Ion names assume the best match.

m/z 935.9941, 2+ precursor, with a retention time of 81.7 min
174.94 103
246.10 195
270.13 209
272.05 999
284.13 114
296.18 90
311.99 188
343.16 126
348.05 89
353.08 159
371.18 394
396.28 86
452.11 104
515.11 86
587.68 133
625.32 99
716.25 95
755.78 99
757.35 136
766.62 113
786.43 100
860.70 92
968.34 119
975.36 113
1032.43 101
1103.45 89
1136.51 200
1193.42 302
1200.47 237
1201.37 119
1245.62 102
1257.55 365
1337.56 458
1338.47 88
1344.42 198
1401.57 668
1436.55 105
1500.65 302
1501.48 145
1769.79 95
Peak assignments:
mz,ion
174.94,y1
246.10,y2
272.05,b3
343.16,a4
353.08,b4-H2O
371.18,b4
452.11,b5-H2O
757.35,y7
975.36,y9
1032.43,y10
1103.45,y11
1200.47,y12
1201.37,y12 13C
1257.55,y13
1344.42,y14
1401.57,y15
1500.65,y16
1501.48,y16 13C
1769.79,y19
Call: TVAVVGSGPAGM(+15.99)AAAQQLAR (prob. 0.99)
Chemical formula: C78H135N25O26S
Error: +0.3 ppm
Backbone bonds with an ion: 13 of 19
Protein match: Glutamate synthase [NADPH] small chain (gltD, Q0K673)
Residues: 145-164
Precursor neutral mass: 1869.974 Da
Residues the ladder does not order: V2-A3, M12-A13, A14-L18

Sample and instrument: The sample analysed here came from Cupriavidus necator H16. Recorded for this sample: strain: H16 (ATCC 17699); material: cell pellet; medium: defined minimal medium DSM 55 modified. Cleavage enzyme: trypsin. The spectra were recorded on Orbitrap Fusion Lumos. Expect fragment mass errors of up to 0.5 m/z.